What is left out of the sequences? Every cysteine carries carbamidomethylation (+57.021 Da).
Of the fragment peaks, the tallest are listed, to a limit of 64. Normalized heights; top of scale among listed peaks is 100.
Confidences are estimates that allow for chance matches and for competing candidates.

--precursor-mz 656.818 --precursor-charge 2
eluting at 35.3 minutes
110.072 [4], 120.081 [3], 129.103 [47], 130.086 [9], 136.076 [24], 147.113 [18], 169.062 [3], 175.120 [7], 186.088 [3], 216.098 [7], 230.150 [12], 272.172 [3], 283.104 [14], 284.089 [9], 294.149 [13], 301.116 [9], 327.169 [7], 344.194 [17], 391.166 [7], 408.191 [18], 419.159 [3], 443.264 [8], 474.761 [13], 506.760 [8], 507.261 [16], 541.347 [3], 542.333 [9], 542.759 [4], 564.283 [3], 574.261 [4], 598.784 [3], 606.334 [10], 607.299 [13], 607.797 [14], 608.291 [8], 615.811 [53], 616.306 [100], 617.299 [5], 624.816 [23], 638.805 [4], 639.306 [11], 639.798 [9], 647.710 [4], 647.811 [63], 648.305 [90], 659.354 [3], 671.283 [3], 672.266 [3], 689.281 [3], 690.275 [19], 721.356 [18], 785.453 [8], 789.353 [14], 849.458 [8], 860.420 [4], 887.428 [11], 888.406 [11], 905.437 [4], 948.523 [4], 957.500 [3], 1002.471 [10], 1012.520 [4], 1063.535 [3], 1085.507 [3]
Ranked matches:
  QGDYKDVVNM[Oxidation]K	99%
PTMs: oxidation on M10; Elemental formula: C55H89N15O20S; Calculated mass: 1311.6129 Da; Share of listed intensity explained: 66%; Precursor neutral mass: 1311.621 Da; Order not shown by the fragments: Q1-G2
What each peak is: 147.113 y(1), 294.149 y(2), 408.191 y(3), 507.261 y(4), 606.334 y(5), 721.356 y(6), 849.458 y(7), 1012.520 y(8), 506.760 y(8)(2+), 564.283 y(9)(2+), 186.088 b(2), 301.116 b(3), 905.437 b(8), 129.103 y(1)-H2O, 130.086 y(1)-NH3, 230.150 y(2)-CH4SO, 344.194 y(3)-CH4SO, 391.166 y(3)-NH3, 443.264 y(4)-CH4SO, 542.333 y(5)-CH4SO, 785.453 y(7)-CH4SO, 948.523 y(8)-CH4SO, 474.761 y(8)-CH4SO(2+), 169.062 b(2)-NH3, 283.104 b(3)-H2O, 284.089 b(3)-NH3, 574.261 b(5)-H2O, 689.281 b(6)-H2O, 690.275 b(6)-NH3, 789.353 b(7)-NH3, 887.428 b(8)-H2O, 888.406 b(8)-NH3, 1002.471 b(9)-NH3, 624.816 p-CH4SO(2+), 647.811 p-H2O(2+), 648.305 p-NH3(2+), 136.076 imm(Y)

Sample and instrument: The specimen is from Homo sapiens. MS/MS fragmentation: HCD.